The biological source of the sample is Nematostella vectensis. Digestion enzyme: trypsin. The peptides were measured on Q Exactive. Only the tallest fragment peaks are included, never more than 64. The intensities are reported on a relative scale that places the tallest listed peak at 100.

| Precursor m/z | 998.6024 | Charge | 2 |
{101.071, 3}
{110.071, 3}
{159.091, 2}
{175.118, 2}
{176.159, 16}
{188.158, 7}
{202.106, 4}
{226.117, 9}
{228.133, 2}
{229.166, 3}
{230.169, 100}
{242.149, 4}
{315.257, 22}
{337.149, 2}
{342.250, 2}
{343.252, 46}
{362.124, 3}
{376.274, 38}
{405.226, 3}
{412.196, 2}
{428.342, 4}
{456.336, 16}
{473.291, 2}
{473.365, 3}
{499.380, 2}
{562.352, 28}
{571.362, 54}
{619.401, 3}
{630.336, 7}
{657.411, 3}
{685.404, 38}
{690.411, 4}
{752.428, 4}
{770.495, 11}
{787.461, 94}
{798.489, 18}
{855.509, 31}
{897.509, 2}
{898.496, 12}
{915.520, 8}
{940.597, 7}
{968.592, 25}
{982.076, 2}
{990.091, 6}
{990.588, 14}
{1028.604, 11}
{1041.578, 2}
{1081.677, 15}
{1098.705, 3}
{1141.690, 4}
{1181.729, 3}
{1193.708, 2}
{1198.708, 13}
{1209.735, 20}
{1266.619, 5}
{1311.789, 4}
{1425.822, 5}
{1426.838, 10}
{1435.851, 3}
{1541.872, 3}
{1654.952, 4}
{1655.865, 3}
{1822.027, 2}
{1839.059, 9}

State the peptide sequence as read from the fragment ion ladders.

Since the precursor at m/z 998.6024 has charge 2+, its neutral mass is 1995.190 Da.

Beginning at water plus a proton (19.018), read the y ions from the C-terminus:
y1 376.274: +357.256 = K(+229.16)
y2 562.352: +186.078 = W
y3 690.411: +128.059 = Q
y4 787.461: +97.050 = P
y5 915.520: +128.059 = Q
y6 1028.604: +113.084 = L/I
y7 1141.690: +113.086 = L/I
y8 1198.708: +57.018 = G
y9 1311.789: +113.081 = L/I
y10 1425.822: +114.033 = N
What is left from the last y ion to MH+: 570.38 = a stretch of undetermined residues

b-ion series, N-terminus onward, starting at 1.007 (a proton):
b1 343.252: +342.245 = L/I with the terminal +229.16
b2 456.336: +113.084 = L/I
b3 571.362: +115.026 = D
b4 685.404: +114.042 = N
b5 798.489: +113.085 = L/I
b6 855.509: +57.020 = G
b7 968.592: +113.083 = L/I
b8 1081.677: +113.085 = L/I
b9 1209.735: +128.058 = Q

The matching peptide is (+229.16)-LLDNIGILQPQWK(+229.16); 1995.192 Da is its calculated mass. Caveat: nothing in these steps tells L from I.

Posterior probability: 0.99
Labelled peaks: Q immonium 101.071, W immonium 159.091, int. QP 226.117, int. NI 228.133, cleaved tag 230.169, int. LQ 242.149, a1 315.257, b1 343.252, y1 376.274, int. PQW 412.196, a2 428.342, b2 456.336, y2 562.352, b3 571.362, a4 657.411, b4 685.404, y3 690.411, a5 770.495, y4 787.461, b5 798.489, b6 855.509, y5-NH3 898.496, y5 915.520, a7 940.597, b7 968.592, precursor-NH3++ 990.091, y6 1028.604, b8 1081.677, y7 1141.690, y8 1198.708, b9 1209.735, y9 1311.789, y10 1425.822